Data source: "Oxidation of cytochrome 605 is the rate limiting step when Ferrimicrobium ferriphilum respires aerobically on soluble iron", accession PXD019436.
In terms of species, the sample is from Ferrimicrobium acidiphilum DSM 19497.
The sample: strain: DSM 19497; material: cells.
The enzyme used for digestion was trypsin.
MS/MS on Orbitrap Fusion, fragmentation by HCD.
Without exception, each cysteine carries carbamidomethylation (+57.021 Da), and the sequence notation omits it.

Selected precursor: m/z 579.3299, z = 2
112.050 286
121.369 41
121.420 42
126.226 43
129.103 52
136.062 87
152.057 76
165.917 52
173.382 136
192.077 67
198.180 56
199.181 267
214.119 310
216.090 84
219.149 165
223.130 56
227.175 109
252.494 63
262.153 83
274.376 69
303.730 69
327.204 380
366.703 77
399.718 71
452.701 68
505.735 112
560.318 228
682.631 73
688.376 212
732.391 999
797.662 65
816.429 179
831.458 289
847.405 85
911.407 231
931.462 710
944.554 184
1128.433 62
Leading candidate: VNIVPTSTGAAK (more likely than not, 75%)
Labelled peaks: 129.103 y1-H2O; 214.119 b2; 327.204 b3; 366.703 y8++; 732.391 y8; 831.458 y9; 944.554 y10